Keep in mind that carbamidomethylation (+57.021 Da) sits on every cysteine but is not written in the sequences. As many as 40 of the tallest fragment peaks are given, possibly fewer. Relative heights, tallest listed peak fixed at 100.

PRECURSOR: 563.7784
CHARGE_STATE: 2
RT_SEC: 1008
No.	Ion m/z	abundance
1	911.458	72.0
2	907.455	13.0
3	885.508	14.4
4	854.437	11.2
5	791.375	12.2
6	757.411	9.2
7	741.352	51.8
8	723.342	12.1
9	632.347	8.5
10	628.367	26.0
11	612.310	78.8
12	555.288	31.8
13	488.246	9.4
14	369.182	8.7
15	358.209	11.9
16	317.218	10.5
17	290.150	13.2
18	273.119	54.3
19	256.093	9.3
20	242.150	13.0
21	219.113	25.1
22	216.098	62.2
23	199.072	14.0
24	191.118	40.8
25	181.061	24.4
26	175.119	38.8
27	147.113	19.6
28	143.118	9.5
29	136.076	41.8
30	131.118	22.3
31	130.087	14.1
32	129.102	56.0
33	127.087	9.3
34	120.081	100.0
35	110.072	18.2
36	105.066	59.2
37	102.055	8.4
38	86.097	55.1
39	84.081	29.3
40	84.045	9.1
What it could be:
- SQGLEGPGPER [0.99]
Mods: none | Monoisotopic mass: 1125.5415 Da | Precursor error: +0.7 ppm | Explained intensity: 45% | Bonds covered: 6 of 10 | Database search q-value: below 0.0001 | Protein match: SANT DNA binding (EmuJ_000205400, A0A087W192) | Protein positions: 85-95 | Taxon: Echinococcus multilocularis
Peak assignments: 84.045 (imm. E-H2O), 86.097 (imm. L/I), 102.055 (imm. E), 175.119 (y(1)), 199.072 (b(2)-NH3), 216.098 (b(2)), 256.093 (b(3)-NH3), 273.119 (b(3)), 555.288 (y(5)), 612.310 (y(6)), 723.342 (y(7)-H2O), 741.352 (y(7)), 854.437 (y(8)), 911.458 (y(9))

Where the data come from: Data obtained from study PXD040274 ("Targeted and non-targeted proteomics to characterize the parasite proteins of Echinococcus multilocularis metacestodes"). Sample from Echinococcus multilocularis. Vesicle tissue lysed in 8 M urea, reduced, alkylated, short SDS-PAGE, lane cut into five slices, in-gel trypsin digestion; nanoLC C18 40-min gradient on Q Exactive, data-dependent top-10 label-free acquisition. Conditions of this sample: material: metacestode vesicle tissue; method: nanoLC C18, Q Exactive, data-dependent label-free. Protease used: trypsin. Tandem mass spectra were obtained by HCD.